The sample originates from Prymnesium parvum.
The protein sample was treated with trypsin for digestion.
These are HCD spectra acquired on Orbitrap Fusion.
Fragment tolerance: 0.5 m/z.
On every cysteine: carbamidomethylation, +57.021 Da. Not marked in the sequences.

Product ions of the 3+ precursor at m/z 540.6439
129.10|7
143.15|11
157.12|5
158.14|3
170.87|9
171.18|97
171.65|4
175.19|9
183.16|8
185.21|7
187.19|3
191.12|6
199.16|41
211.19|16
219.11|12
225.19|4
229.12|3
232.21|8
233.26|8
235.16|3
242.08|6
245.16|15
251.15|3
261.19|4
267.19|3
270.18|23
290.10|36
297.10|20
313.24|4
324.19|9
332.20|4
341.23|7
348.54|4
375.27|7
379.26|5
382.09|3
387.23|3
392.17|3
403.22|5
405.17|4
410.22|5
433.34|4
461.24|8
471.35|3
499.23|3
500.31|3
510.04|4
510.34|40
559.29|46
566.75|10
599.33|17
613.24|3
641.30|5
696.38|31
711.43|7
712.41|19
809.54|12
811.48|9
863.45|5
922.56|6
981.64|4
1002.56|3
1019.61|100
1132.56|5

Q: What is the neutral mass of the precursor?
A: Neutral mass = 3 × (m/z − 1.00728) = 1618.910 Da.

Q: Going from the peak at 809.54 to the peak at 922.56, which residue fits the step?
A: That is a gap of 113.02, so it matches leucine or isoleucine (L/I) (residue mass 113.08).

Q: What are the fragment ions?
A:
ion	m/z
y1 +R	175.19
y2 +G	232.21
y5 +PTE	559.29
y6 +H	696.38
y7 +L	809.54
y7++	405.17
y8 +L	922.56
y9 +P	1019.61
y9++	510.34
y10 +L	1132.56
y10++	566.75
y13++ +AAF	711.43
b2 +VV	199.16
b3 +A	270.18
b4 +A	341.23
b8	811.48
y1-H2O	157.12
y9-NH3	1002.56
b4-NH3	324.19
a2	171.18
a4	313.24

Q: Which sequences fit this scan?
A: VVAAFLPLLHPTEGR
Conf.: very strong, 99%
Also possible: none

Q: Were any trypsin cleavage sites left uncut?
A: None.

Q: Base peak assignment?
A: m/z 1019.61 is labelled y9, which refers to the last 9 residues (PLLHPTEGR), charge 1+.

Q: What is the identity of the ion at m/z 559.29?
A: m/z 559.29, ion y5, the last 5 residues (PTEGR), charge 1+.